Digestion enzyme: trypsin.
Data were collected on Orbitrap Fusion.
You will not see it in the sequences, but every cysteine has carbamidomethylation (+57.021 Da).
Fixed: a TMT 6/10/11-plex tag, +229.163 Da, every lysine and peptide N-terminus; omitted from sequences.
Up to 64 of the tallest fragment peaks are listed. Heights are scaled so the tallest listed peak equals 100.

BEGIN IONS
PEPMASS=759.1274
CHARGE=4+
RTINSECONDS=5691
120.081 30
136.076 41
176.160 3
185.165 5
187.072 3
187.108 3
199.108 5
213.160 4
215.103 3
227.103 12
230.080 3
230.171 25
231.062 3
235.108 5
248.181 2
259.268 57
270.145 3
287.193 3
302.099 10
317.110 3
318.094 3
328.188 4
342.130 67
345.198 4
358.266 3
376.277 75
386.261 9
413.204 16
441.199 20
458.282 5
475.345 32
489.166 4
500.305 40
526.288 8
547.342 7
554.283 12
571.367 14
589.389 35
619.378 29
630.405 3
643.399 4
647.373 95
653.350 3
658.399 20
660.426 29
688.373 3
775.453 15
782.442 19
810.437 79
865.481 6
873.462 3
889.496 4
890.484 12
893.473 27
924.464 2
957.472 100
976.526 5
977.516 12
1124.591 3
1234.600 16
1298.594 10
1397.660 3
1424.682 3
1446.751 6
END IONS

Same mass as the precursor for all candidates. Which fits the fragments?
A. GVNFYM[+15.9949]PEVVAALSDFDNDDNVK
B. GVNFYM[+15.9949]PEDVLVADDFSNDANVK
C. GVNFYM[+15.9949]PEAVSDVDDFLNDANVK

B (GVNFYM[+15.9949]PEDVLVADDFSNDANVK). A count of matched b and y ions gives 10 for A, 16 for B and 12 for C.

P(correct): 99%
Peak annotations: immonium F (120.081), immonium Y (136.076), int VL-CO (185.165), int AD (187.072), int DV-CO (187.108), int PE-CO (199.108), int VL (213.160), int DV (215.103), int PE (227.103), int ND (230.080), tag ion (230.171), int DD (231.062), int FS (235.108), b1 (287.193), int ADD (302.099), int SND (317.110), int DVL (328.188), int PED (342.130), a2 (358.266), y1 (376.277), b2 (386.261), int PEDV (441.199), y2 (475.345), int M[+15.9949]PED (489.166), b3 (500.305), int PEDVL (554.283), y3 (589.389), a4 (619.378), y4-NH3 (643.399), b4 (647.373), int PEDVLV (653.350), y4 (660.426), y5 (775.453), a5 (782.442), b5 (810.437), y6 (889.496), b6-CH4SO (893.473), b6 (957.472), y7 (976.526), b9-CH4SO (1234.600), b9 (1298.594), b10 (1397.660), y11 (1424.682), b11-CH4SO (1446.751)